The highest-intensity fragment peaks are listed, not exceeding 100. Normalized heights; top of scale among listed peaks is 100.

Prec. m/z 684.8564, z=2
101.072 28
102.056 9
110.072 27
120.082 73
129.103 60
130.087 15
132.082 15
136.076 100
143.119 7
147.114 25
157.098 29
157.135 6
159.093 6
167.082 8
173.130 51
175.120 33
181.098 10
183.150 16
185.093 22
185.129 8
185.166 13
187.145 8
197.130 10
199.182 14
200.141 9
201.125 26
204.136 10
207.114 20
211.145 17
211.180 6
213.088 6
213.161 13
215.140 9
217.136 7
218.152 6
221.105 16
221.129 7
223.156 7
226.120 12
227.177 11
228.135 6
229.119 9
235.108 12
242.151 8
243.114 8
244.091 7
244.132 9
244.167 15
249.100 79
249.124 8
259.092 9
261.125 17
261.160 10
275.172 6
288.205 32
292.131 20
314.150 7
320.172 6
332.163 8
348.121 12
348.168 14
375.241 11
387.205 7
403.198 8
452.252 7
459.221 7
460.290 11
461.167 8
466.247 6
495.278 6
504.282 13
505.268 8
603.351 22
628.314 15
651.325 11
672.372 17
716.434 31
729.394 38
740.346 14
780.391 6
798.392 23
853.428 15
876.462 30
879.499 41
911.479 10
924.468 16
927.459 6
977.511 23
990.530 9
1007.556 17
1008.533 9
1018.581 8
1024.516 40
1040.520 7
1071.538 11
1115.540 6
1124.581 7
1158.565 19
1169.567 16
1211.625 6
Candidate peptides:
- IPSFALC(+57.02)QSFAK	0.99
Modified residues: carbamidomethylation on C7; Elemental formula: C63H97N15O17S; Theoretical neutral mass: 1367.6908 Da; Intensity explained: 23%; From protein: Aspartate transaminase (AAT1, A0A1D8PHC9); Protein's organism: Candida albicans; Measured neutral mass: 1367.698 Da; Residues the ladder does not order: C7-Q8, S9-F10
Ion assignments:
Q immonium	101.072
F immonium	120.082
y1-18	129.103
y1-17	130.087
y1	147.114
a2	183.150
y2-18	200.141
y2-17	201.125
b2	211.145
y2	218.152
y4	452.252
y11^2	628.314
y6	740.346
y7	853.428
y8	924.468
y9	1071.538
y10	1158.565

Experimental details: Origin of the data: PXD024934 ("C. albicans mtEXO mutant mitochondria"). This one is from Candida albicans. Experimental condition: material: isolated mitochondria; extract: FASP trypsin digest. Digestion was done with trypsin. MS instrument: LTQ Orbitrap Elite | fragmentation: HCD.